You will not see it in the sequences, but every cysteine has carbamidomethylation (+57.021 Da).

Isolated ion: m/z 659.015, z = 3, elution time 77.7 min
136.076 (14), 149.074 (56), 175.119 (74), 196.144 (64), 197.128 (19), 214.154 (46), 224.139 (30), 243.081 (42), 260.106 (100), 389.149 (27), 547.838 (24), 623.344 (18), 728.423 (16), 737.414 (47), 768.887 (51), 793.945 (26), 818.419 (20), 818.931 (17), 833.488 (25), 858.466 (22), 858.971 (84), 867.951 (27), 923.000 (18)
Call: MQELYSEPIRPELITR
Estimated confidence: 90%
Not ruled out: none
Mods: none; Matched intensity: 45%; Bonds covered: 6 of 15; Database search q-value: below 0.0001
Matched peaks: {"y1+": 175.119, "y6+": 728.423, "y9++": 547.838, "y12++": 737.414, "y13++": 793.945, "y14++": 858.466, "b2+": 260.106, "b3+": 389.149, "b2-NH3+": 243.081, "imm(Y)": 136.076}

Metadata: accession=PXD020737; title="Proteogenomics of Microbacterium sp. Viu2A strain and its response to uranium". The sample analysed here came from Microbacterium sp. The sample: strain: Viu2A. Proteolysis: trypsin. The spectra were recorded on Q Exactive HF.